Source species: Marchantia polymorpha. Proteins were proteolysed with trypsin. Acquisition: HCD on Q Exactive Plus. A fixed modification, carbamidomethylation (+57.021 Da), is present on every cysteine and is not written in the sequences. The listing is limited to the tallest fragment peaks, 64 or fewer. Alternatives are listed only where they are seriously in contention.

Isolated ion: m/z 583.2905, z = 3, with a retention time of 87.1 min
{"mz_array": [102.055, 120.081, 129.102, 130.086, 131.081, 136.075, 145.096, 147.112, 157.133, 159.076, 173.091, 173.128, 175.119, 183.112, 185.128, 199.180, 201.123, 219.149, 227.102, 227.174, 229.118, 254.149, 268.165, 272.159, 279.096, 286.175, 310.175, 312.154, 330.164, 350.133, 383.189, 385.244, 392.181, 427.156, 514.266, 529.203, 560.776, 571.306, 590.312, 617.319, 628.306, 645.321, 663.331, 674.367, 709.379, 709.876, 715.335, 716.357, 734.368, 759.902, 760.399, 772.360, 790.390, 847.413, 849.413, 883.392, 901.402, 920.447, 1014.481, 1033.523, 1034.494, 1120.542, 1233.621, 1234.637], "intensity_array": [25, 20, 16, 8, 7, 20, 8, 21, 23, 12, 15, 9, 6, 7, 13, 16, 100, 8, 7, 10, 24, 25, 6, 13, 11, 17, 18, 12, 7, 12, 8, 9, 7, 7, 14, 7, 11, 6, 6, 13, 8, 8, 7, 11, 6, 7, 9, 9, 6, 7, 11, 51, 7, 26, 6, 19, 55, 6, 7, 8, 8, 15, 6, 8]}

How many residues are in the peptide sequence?
The peptide has 16 residues.

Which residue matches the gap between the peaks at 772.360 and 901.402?
A difference of 129.042 is observed; it matches glutamate (E), residue mass 129.043.

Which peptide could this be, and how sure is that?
{"ASLLYDAIEGSNGFYK": "99%"}

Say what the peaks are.
102.055 = Imm-E; 120.081 = Imm-F; 129.102 = y1-H2O+; 130.086 = y1-NH3+; 131.081 = a2+; 136.075 = Imm-Y; 147.112 = y1+; 157.133 = int AI-CO; 159.076 = b2+; 173.128 = int SL-CO; 183.112 = int SL-H2O; 185.128 = int AI; 199.180 = int LL-CO; 201.123 = int SL; 227.174 = int LL; 254.149 = b3-H2O+; 272.159 = b3+; 279.096 = int YD; 310.175 = y2+; 350.133 = int YDA; 385.244 = b4+; 392.181 = int LYD; 514.266 = y4+; 628.306 = y5+; 645.321 = b6-H2O+; 663.331 = b6+; 715.335 = y6+; 716.357 = b7-H2O+; 734.368 = b7+; 772.360 = y7+; 883.392 = y8-H2O+; 901.402 = y8+; 1014.481 = y9+; 1033.523 = b10+; 1120.542 = b11+
Further peaks fit a co-eluting peptide: DLTAILSSVGAEADKEK/3 at m/z 582.98, with 229.118 = b2+; 330.164 = b3+; 590.312 = y5+; 790.390 = y7+; 847.413 = y8+; 1233.621 = y12+